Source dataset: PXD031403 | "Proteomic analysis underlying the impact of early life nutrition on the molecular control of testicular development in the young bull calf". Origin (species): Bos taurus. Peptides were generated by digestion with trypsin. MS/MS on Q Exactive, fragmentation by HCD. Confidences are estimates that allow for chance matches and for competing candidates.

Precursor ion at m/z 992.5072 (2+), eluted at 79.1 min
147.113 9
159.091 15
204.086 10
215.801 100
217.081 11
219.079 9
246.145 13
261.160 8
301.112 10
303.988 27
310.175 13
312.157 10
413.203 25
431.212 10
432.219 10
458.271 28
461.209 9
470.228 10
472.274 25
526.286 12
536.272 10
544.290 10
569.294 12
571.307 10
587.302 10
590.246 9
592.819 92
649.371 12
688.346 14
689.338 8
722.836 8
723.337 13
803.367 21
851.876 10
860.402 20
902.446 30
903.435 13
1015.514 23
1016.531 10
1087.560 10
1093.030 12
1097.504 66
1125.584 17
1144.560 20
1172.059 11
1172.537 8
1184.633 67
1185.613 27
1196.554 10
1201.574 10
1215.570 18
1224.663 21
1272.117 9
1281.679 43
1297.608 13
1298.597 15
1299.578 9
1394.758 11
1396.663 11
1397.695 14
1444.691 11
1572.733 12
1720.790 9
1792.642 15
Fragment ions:
219.079	b2
458.271	y4
461.209	b4
590.246	b5
1224.663	y11
1281.679	y12
1394.758	y13
Top hit: AM[Oxidation]IEEIGPELEGQIPVSR (confidence 0.90)
Monoisotopic mass: 1982.9983 Da
Share of listed intensity explained: 11%
Neutral mass: 1983.000 Da
Order taken from the database: A1-M2, I3-E4, P8-I14, P15-R18